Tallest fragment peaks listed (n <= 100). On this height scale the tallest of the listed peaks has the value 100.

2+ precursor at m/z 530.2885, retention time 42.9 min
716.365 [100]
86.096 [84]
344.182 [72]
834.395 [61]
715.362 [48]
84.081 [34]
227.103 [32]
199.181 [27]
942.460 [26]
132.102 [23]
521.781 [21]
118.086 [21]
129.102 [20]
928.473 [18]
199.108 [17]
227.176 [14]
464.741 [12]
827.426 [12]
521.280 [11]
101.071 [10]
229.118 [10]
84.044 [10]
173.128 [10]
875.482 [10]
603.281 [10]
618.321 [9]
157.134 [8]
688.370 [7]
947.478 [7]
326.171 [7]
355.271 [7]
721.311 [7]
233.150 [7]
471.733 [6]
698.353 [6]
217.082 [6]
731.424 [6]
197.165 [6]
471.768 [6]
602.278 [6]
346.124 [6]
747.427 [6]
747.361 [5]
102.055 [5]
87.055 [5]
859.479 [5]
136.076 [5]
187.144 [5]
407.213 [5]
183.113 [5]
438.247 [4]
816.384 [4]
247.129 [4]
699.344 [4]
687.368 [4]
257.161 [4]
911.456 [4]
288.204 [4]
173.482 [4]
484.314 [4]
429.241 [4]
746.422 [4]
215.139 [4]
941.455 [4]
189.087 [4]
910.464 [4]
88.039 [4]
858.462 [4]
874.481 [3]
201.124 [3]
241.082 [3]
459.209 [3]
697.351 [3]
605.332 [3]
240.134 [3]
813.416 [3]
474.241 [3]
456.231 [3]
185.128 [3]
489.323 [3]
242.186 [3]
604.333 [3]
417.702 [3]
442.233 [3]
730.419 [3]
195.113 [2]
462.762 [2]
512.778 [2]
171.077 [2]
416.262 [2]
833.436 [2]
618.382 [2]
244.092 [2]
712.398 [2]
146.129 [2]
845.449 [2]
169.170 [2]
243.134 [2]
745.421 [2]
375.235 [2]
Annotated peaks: y1 (132.102), y2 (233.150), b2 (242.186), b3 (355.271), b4 (484.314), b6 (712.398), b7 (827.426), b8 (928.473), b8^2+ (464.741), y2-H2O (215.139), b8-H2O (910.464), b8-NH3^2+ (456.231), precursor-H2O^2+ (521.280), imm(E-H2O) (84.044), imm(K-NH3) (84.081), imm(L/I) (86.096), imm(N) (87.055), imm(D) (88.039), imm(E) (102.055)
Best match: KLIENNDTI (confidence 99%)
Modifications: none; Organism: Homo sapiens; Precursor neutral mass: 1058.562 Da; Order taken from the database: K1-L2
Likely co-fragmented peptide: KQSEEIPEV (2+), giving y1 (118.086), y2 (247.129), b2 (257.161), y3 (344.182), b5 (602.278), b6 (715.362), b8 (941.455)

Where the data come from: Sampled organism(s): Homo sapiens. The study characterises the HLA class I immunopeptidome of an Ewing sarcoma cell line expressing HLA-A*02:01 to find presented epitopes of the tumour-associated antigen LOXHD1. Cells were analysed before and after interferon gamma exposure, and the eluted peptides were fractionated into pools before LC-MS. Experimental condition: run type: fraction series; strain: SK-N-MC expressing HLA-A*02:01; material: cells; health: Ewing sarcoma; treatment: interferon gamma; dose: 100 IU/mL; time: 24 h; extract: HLA class I peptides (bb7.2 immunoprecipitation); fraction: 5. These peptides were analyzed without prior protease digestion. How were the spectra acquired? On Orbitrap Fusion, using HCD.